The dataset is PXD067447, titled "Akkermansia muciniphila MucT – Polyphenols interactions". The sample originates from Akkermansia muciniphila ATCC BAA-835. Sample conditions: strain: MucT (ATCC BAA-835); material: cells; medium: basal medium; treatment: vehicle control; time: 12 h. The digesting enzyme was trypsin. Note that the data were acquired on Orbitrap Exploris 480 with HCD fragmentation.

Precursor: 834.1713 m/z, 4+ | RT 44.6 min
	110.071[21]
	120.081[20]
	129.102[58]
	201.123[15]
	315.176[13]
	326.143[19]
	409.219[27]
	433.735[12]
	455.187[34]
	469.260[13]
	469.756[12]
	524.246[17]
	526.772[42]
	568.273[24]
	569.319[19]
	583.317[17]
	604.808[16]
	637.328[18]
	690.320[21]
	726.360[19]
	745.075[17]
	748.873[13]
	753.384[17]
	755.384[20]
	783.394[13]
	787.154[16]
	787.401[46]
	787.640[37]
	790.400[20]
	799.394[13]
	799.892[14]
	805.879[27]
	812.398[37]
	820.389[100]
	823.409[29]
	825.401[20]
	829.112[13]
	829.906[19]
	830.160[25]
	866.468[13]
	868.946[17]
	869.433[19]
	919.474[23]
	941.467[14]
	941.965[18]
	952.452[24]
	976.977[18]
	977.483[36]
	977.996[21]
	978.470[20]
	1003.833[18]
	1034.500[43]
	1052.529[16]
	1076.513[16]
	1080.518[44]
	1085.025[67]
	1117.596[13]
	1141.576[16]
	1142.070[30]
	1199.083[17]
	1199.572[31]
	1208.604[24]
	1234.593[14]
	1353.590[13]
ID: TSHEIGKIADITDDTLNGMIKQEWLDSFR [0.99]
Mods: none | Formula: C145H229N39O49S | Monoisotopic mass: 3332.6347 Da | Mass error: +6.4 ppm | Backbone bonds with an ion: 22 of 28 | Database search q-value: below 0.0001 | Taxon: Akkermansia muciniphila | Observed mass: 3332.656 Da | Order not fixed by the main ion series: T1-H3, G6-K7, M19-I20, S27-R29
Annotation: 110.071 -> H immonium, 120.081 -> F immonium, 326.143 -> b3+, 409.219 -> y3+, 433.735 -> b8++, 455.187 -> b4+, 469.260 -> b9++, 524.246 -> y4+, 526.772 -> b10++, 568.273 -> b5+, 583.317 -> b11++, 604.808 -> y9++, 637.328 -> y5+, 748.873 -> b14++, 753.384 -> b7+, 755.384 -> y12++, 799.394 -> b15++, 799.892 -> b15++ isotope, 812.398 -> y13++, 823.409 -> y6+, 829.906 -> precursor-NH3++++, 830.160 -> precursor-NH3++++ isotope, 866.468 -> b8+, 868.946 -> y14++, 919.474 -> y15++, 941.467 -> b18++, 941.965 -> b18++ isotope, 952.452 -> y7+, 976.977 -> y16++, 977.483 -> y16++ isotope, 1034.500 -> y17++, 1052.529 -> b10+, 1076.513 -> y18-NH3++, 1080.518 -> y8+, 1085.025 -> y18++, 1141.576 -> y19++, 1142.070 -> y19++ isotope, 1199.083 -> y20++, 1208.604 -> y9+, 1234.593 -> y21++